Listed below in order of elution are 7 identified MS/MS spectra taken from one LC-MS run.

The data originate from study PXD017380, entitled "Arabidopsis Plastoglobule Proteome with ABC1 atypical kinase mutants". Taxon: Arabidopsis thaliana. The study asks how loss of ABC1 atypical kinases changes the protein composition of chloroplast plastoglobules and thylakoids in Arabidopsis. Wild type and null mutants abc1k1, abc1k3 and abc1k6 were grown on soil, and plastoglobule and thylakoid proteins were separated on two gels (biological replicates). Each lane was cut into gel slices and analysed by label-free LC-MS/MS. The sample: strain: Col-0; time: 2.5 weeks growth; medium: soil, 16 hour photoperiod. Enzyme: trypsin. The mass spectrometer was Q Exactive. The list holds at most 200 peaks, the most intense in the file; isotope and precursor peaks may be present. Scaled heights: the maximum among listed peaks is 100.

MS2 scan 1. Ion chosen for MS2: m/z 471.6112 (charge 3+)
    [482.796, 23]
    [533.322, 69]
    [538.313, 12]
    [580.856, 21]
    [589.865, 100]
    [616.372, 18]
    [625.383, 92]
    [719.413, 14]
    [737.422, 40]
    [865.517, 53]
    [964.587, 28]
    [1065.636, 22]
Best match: YALTVKDKLSFK
Est. probability: 0.99
Calculated monoisotopic mass: 1411.8075 Da | Precursor error: +3.0 ppm
Explained peaks: 737.422 y6, 865.517 y7, 964.587 y8, 482.796 y8²⁺, 1065.636 y9, 533.322 y9²⁺, 589.865 y10²⁺, 625.383 y11²⁺, 719.413 y6-H2O, 580.856 y10-H2O²⁺, 616.372 y11-H2O²⁺

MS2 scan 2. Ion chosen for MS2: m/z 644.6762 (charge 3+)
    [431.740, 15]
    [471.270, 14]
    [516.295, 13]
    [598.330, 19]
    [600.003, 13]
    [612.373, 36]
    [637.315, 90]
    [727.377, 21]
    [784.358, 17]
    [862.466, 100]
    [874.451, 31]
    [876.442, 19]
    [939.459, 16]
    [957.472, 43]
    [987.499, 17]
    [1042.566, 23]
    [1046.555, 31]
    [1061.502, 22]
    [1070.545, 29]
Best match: VRNDLEETLPKPYMAR
Est. probability: 0.90
Calculated monoisotopic mass: 1930.9935 Da | Precursor error: +6.9 ppm
Explained peaks: 637.315 y5, 862.466 y7, 431.740 y7²⁺, 598.330 b5, 727.377 b6, 957.472 b8, 1070.545 b9, 939.459 b8-H2O

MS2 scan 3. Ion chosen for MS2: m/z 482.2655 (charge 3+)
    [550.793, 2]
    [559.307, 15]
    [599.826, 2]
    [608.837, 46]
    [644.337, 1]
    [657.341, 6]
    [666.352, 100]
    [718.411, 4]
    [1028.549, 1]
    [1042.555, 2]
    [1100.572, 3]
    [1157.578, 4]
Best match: IDVNERITSLER
Est. probability: 0.90
Calculated monoisotopic mass: 1443.7682 Da | Precursor error: +4.5 ppm
Explained peaks: 718.411 y6, 559.307 y9²⁺, 608.837 y10²⁺, 666.352 y11²⁺, 1028.549 b9, 1100.572 y9-NH3, 550.793 y9-NH3²⁺, 599.826 y10-H2O²⁺, 657.341 y11-H2O²⁺

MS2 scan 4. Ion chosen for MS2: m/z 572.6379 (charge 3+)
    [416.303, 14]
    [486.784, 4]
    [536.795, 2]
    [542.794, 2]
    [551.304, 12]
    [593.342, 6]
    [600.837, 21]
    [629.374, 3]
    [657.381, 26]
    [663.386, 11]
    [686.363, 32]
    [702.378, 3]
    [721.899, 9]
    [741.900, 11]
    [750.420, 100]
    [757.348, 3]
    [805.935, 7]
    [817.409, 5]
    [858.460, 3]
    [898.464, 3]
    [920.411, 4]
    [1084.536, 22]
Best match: SEGELVEAVDRDLRK
Est. probability: 0.99
Calculated monoisotopic mass: 1714.8850 Da | Precursor error: +4.0 ppm
Explained peaks: 416.303 y3, 486.784 y8²⁺, 551.304 y9²⁺, 600.837 y10²⁺, 657.381 y11²⁺, 721.899 y12²⁺, 750.420 y13²⁺, 542.794 y9-NH3²⁺, 741.900 y13-NH3²⁺, 805.935 y14-H2O²⁺

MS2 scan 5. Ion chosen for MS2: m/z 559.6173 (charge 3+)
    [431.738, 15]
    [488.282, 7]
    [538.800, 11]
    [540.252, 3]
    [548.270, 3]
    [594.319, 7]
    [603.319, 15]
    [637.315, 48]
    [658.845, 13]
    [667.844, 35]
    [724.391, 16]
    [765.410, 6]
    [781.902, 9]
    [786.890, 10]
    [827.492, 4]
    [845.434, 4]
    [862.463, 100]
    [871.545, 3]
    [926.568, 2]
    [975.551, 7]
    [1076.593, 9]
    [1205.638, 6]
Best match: NDLEETLPKPYMAR
Est. probability: 0.99
Calculated monoisotopic mass: 1675.8240 Da | Precursor error: +3.6 ppm
Explained peaks: 540.252 y4, 637.315 y5, 765.410 y6, 862.463 y7, 431.738 y7²⁺, 975.551 y8, 488.282 y8²⁺, 1076.593 y9, 538.800 y9²⁺, 1205.638 y10, 603.319 y10²⁺, 667.844 y11²⁺, 724.391 y12²⁺, 781.902 y13²⁺, 845.434 y7-NH3, 594.319 y10-H2O²⁺, 658.845 y11-H2O²⁺

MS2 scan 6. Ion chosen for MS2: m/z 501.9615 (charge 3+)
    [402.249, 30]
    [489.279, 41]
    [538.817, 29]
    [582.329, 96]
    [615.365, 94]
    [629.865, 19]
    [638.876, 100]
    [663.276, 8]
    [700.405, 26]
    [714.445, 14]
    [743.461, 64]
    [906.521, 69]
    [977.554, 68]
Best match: NLLSVGYKNVIGAR
Est. probability: 0.90
Calculated monoisotopic mass: 1502.8569 Da | Precursor error: +3.8 ppm
Explained peaks: 977.554 y9, 489.279 y9²⁺, 538.817 y10²⁺, 582.329 y11²⁺, 638.876 y12²⁺, 629.865 b12²⁺

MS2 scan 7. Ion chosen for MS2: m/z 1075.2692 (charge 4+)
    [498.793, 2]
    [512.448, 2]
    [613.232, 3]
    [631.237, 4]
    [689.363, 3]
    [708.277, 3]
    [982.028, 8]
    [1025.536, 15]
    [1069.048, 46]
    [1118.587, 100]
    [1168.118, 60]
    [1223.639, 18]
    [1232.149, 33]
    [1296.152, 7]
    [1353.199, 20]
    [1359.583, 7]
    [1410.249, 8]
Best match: EAEDWFNTQTEELNQQVVSSSEQLQSYQAEIIELRR
Est. probability: 0.90
Calculated monoisotopic mass: 4297.0411 Da | Precursor error: +1.5 ppm
Explained peaks: 982.028 y16²⁺, 1025.536 y17²⁺, 1069.048 y18²⁺, 1118.587 y19²⁺, 1168.118 y20²⁺, 1232.149 y21²⁺, 1353.199 y23²⁺, 631.237 b5, 1223.639 y21-NH3²⁺, 613.232 b5-H2O